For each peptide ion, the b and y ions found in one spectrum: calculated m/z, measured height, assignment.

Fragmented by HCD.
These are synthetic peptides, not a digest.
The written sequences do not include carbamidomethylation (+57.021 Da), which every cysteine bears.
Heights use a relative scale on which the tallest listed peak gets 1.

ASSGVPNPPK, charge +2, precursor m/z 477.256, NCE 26
147.113 0.03 (y1)
159.076 0.16 (b2)
244.166 0.03 (y2)
276.661 0.06 (y5++)
303.130 0.05 (b4)
326.195 0.02 (y6++)
341.218 0.28 (y3)
398.222 0.03 (y8++)
402.198 0.09 (b5)
441.738 0.03 (y9++)
455.261 0.02 (y4)
552.314 1.00 (y5)
613.294 0.02 (b7)
651.382 0.07 (y6)
708.404 0.22 (y7)
795.436 0.39 (y8)
807.400 0.01 (b9)
882.468 0.04 (y9)

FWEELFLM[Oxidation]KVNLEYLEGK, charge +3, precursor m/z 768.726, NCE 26
147.113 0.03 (y1)
204.134 0.07 (y2)
333.177 0.05 (y3)
334.155 0.43 (b2)
446.261 0.03 (y4)
463.198 0.10 (b3)
592.240 0.05 (b4)
596.832 0.06 (y10++)
609.324 0.08 (y5)
670.341 0.15 (b10++)
670.350 0.15 (y11++)
705.324 0.06 (b5)
726.892 0.16 (y12++)
738.367 0.09 (y6)
800.426 0.33 (y13++)
851.451 0.08 (y7)
852.393 0.05 (b6)
856.968 0.22 (y14++)
921.490 0.28 (y15++)
965.477 0.19 (b7)
965.494 0.19 (y8)
986.011 0.86 (y16++)
986.500 1.00 (b15++)
1064.562 0.06 (y9)
1079.050 0.12 (y17++)
1079.532 0.14 (b17++)
1112.512 0.01 (b8)
1192.657 0.02 (y10)

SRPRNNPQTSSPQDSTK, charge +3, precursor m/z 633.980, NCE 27
147.113 0.23 (y1)
244.140 0.10 (b2)
248.160 0.18 (y2)
249.151 0.02 (b4++)
306.172 0.03 (b5++)
335.193 0.45 (y3)
363.194 0.13 (b6++)
411.720 0.03 (b7++)
450.219 0.09 (y4)
475.749 0.03 (b8++)
526.273 0.04 (b9++)
569.789 0.04 (b10++)
588.281 0.06 (y11++)
613.305 0.42 (b11++)
675.331 0.09 (y6)
725.380 0.01 (b6)
725.861 0.23 (b13++)
762.363 0.04 (y7)
783.374 1.00 (b14++)
826.890 0.27 (b15++)
828.900 0.28 (y15++)
849.395 0.06 (y8)
877.414 0.33 (b16++)
950.443 0.07 (y9)
1175.554 0.04 (y11)